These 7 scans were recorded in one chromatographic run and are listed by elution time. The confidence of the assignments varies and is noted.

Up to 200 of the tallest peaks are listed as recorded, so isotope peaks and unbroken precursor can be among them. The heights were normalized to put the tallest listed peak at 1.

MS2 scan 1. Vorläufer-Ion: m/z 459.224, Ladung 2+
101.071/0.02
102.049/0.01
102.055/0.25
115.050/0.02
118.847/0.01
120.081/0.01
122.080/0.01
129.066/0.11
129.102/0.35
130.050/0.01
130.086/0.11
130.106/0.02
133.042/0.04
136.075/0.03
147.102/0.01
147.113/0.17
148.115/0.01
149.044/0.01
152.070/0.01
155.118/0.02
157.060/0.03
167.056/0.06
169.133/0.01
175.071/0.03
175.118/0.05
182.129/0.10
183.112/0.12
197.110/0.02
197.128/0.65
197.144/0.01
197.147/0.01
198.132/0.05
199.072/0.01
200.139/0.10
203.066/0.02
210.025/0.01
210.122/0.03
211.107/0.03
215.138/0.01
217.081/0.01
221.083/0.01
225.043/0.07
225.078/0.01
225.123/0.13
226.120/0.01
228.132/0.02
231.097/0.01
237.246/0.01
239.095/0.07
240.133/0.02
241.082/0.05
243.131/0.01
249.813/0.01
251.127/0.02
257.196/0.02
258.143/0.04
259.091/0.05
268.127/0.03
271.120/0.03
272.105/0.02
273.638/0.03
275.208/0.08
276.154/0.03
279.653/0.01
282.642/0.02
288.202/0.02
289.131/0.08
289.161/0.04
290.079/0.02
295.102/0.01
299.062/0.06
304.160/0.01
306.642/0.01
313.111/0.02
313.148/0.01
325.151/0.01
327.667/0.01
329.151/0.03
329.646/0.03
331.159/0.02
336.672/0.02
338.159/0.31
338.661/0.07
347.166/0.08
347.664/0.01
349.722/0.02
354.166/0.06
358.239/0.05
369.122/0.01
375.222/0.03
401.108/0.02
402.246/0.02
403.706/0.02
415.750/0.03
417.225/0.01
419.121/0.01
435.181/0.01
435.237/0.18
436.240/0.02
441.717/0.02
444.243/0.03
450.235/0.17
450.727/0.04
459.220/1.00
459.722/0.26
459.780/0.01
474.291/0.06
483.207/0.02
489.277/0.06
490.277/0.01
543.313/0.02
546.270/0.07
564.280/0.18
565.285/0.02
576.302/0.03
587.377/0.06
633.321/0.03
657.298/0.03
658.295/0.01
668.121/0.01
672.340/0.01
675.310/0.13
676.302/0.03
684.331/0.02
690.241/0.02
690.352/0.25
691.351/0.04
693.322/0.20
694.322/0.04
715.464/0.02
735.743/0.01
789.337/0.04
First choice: [Gln->pyro-Glu]-QELEM[Oxidation]LR
Conf.: 0.80
Peaks accounted for:
175.118: y1
288.202: y2
435.237: y3
564.280: y4
282.642: y4++
403.706: y6++
241.082: b2
354.166: b3
483.207: b4
417.225: y3-H2O
546.270: y4-H2O
273.638: y4-H2O++
459.220: prec++
101.071: imm Q
102.055: imm E
436.240: y3 iso1
459.722: prec++ iso1
565.285: y4 iso1
Further peaks fit a co-eluting peptide: SDKIVVEK (2+), giving y1 147.113, b2 203.066, y2 276.154, b3 331.159, y3 375.222, b4 444.243, y4 474.291, b5 543.313, y5 587.377, y6 715.464

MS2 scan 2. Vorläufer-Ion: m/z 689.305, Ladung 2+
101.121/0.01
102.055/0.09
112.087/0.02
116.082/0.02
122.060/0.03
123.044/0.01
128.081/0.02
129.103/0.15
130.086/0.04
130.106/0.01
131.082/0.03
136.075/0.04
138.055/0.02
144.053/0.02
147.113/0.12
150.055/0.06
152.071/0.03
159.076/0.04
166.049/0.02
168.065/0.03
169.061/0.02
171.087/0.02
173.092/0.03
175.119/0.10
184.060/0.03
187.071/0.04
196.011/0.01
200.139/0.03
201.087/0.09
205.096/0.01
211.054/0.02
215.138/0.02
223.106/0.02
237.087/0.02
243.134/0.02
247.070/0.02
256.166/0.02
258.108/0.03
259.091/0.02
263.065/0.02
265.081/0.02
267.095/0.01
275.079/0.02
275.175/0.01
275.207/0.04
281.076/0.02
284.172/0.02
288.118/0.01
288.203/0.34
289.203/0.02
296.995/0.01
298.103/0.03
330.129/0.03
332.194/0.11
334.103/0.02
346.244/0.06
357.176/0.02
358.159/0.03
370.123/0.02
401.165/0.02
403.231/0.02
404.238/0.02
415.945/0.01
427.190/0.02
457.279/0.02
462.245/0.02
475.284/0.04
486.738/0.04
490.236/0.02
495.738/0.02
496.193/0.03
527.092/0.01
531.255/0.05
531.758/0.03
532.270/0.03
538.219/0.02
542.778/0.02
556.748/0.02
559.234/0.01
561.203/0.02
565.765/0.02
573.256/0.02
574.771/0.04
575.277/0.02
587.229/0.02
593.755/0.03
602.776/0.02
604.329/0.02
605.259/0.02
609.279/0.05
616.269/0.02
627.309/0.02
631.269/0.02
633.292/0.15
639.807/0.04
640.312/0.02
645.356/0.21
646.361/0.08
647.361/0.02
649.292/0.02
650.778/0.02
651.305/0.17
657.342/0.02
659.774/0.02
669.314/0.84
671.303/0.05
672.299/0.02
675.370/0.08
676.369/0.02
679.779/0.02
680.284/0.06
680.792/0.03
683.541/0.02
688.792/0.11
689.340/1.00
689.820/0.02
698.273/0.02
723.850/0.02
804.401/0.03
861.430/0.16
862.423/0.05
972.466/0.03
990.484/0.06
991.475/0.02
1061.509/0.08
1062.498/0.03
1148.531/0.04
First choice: unknown

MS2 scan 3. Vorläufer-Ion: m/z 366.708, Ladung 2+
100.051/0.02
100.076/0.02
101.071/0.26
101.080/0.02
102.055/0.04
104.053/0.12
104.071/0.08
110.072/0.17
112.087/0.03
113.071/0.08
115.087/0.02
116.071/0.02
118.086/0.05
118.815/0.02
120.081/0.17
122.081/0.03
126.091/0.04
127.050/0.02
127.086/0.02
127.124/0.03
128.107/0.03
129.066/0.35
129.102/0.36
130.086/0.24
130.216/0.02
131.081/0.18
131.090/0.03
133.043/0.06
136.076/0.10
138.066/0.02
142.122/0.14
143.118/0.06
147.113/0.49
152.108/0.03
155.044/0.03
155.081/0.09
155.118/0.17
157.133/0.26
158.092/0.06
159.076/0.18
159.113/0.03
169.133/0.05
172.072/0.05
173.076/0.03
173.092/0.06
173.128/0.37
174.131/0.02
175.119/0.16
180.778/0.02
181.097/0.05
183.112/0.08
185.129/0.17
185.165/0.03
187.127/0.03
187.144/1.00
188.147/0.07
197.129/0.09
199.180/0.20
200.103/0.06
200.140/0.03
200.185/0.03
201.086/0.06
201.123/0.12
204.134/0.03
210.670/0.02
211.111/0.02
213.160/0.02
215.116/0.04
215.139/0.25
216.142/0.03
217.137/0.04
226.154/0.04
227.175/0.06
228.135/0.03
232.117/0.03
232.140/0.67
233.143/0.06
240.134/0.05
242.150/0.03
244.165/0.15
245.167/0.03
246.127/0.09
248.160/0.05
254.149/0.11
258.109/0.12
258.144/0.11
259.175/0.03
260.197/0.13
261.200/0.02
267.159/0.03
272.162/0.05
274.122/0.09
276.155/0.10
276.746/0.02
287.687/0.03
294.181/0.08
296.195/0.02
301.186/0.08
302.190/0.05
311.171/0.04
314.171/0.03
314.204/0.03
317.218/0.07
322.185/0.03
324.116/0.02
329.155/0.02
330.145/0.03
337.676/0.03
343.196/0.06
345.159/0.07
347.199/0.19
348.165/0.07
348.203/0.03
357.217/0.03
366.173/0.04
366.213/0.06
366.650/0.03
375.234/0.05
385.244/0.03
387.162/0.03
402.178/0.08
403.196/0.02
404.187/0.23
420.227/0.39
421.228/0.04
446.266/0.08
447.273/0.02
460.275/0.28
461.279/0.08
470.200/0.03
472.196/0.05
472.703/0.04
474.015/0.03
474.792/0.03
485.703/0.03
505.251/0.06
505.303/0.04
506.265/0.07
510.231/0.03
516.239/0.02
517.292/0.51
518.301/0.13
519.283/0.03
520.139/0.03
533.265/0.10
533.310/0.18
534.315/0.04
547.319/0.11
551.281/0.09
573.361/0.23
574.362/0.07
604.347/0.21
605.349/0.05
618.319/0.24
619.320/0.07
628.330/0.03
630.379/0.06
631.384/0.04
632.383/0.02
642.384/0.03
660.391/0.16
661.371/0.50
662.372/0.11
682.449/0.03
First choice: AGAIC[Carbamidomethyl]LK
Conf.: 0.95
Peaks accounted for:
147.113: y1
260.197: y2
420.227: y3
533.310: y4
267.159: y4++
604.347: y5
661.371: y6
129.066: b2
200.103: b3
129.102: y1-H2O
130.086: y1-NH3
403.196: y3-NH3
101.071: a2
242.150: internal-GAI
345.159: internal-AIC[Carbamidomethyl]
402.178: internal-GAIC[Carbamidomethyl]
133.043: imm C(cam)
131.090: y1-NH3 iso1
261.200: y2 iso1
421.228: y3 iso1
534.315: y4 iso1
605.349: y5 iso1
662.372: y6 iso1

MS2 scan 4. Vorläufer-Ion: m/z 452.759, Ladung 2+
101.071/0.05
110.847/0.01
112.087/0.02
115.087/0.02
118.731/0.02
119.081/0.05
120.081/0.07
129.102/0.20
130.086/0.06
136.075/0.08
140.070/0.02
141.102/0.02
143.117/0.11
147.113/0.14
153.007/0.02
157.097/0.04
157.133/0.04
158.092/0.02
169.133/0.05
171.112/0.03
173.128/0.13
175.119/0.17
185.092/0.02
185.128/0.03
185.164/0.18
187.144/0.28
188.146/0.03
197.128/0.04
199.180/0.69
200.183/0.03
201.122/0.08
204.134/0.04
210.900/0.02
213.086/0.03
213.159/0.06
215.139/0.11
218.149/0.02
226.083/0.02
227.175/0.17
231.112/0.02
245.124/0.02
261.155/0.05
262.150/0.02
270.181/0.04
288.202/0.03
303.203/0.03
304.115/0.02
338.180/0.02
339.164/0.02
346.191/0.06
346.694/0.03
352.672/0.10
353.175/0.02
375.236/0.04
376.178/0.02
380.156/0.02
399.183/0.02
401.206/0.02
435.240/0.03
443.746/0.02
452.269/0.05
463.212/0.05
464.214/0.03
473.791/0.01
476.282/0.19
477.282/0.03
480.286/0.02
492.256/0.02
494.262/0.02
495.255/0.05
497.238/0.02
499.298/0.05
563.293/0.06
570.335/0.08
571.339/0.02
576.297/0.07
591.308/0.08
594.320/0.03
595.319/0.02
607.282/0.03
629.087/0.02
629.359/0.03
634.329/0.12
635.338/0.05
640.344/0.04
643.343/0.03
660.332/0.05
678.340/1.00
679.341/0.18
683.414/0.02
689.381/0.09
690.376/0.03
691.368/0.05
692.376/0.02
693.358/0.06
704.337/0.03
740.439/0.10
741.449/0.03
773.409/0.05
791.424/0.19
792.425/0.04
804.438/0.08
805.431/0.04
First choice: LLSDTISR
Conf.: 0.99
Peaks accounted for:
175.119: y1
262.150: y2
375.236: y3
476.282: y4
591.308: y5
678.340: y6
791.424: y7
227.175: b2
158.092: y1-NH3
245.124: y2-NH3
660.332: y6-H2O
773.409: y7-H2O
199.180: a2
173.128: internal-LS-CO
187.144: internal-TI-CO
197.128: internal-TI-H2O
201.122: internal-LS
215.139: internal-TI
304.115: internal-SDT
112.087: imm R-NH3
188.146: internal-TI-CO iso1
200.183: a2 iso1
477.282: y4 iso1
679.341: y6 iso1
792.425: y7 iso1

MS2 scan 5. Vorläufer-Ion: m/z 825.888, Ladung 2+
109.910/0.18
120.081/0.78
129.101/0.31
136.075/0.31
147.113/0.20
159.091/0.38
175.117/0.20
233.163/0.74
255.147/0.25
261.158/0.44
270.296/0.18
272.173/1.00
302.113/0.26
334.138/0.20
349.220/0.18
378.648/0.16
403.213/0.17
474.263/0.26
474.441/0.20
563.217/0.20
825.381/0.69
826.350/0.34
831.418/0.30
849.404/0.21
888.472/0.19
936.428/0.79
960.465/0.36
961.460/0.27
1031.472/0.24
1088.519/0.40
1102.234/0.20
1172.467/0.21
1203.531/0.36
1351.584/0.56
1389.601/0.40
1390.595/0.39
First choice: unknown

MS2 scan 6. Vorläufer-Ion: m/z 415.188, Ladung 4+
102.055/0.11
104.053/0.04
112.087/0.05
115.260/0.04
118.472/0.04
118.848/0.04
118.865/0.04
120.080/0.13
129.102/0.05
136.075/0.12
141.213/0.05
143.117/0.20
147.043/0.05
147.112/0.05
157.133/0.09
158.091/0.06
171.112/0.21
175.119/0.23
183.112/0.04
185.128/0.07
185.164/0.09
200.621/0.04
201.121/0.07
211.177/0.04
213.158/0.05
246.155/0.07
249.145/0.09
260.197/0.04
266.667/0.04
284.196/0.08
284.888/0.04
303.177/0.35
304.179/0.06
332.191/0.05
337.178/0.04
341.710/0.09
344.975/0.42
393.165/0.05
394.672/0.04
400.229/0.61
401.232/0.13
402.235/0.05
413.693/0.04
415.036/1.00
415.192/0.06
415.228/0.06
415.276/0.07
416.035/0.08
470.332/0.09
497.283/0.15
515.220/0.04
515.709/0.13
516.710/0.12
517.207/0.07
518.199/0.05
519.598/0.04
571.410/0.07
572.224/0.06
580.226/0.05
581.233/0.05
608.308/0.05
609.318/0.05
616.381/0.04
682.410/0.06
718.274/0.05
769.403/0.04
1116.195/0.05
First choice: EEGEISDADNTPQPR
Conf.: 0.50
Peaks accounted for:
175.119: y1
400.229: y3
200.621: y3++
497.283: y4
249.145: y4++
158.091: y1-NH3
102.055: a1
112.087: imm R-NH3
401.232: y3 iso1
402.235: y3 iso2

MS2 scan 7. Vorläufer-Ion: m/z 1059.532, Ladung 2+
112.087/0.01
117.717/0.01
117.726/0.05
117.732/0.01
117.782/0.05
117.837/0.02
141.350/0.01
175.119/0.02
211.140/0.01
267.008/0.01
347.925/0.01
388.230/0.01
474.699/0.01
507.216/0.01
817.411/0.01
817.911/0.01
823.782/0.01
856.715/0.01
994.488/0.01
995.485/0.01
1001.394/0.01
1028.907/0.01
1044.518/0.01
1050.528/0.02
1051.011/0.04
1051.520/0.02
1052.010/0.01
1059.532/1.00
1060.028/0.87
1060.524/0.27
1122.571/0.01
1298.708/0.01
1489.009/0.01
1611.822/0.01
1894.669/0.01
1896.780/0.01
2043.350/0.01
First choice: no reliable match

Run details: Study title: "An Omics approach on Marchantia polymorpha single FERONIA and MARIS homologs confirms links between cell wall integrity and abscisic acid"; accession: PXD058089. The sample is from Marchantia polymorpha. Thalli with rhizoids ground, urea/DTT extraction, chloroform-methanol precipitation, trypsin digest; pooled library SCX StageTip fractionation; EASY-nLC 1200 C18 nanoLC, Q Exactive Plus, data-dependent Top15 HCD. Sample details: run type: fraction series; material: thallus with rhizoids; pooled conditions: Tak-1, Tak-2, Mpfer-1, Mpmri-1; extract: strong cation exchange fractionation; fraction: SCX fraction 6. Digestion of the proteins employed trypsin. The spectra come from Q Exactive Plus, and fragmentation was by HCD.